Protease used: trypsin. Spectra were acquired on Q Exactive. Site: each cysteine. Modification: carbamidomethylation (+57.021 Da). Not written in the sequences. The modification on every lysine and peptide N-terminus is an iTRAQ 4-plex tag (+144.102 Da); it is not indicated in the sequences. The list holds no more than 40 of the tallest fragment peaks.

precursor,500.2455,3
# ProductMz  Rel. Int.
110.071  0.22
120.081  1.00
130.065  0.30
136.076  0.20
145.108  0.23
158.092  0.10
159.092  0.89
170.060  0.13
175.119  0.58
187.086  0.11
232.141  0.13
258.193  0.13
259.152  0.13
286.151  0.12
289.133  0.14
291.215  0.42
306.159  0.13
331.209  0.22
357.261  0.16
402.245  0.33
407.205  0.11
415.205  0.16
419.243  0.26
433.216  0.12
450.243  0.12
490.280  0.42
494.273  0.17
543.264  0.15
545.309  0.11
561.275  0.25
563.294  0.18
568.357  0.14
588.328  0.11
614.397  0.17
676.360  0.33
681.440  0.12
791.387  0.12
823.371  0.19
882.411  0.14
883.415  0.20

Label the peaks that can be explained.
- y(1) +R, 175.119
- y(2) +M, 306.159
- y(3) +L, 419.243
- y(4) +A, 490.280
- y(5) +W, 676.360
- y(6) +D, 791.387
- b(1) +N, 259.152
- b(3) +SS, 433.216
- b(4) +Q, 561.275
- b(6) +FD, 823.371
- y(1)-NH3, 158.092
- y(2)-NH3, 289.133
- b(3)-H2O, 415.205
- b(4)-H2O, 543.264
- F immonium, 120.081
- W immonium, 159.092
- tag ion, 145.108

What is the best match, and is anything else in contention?
NSSQFDWALMR
Assignment confidence: almost certain

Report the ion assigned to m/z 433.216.
m/z 433.216 is assigned as b(3), that is, the first 3 residues (NSS), charge 1+.

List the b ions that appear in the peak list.
b1, b3, b4 and b6.

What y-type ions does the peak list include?
y1, y2, y3, y4, y5 and y6.

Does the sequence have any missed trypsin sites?
None present.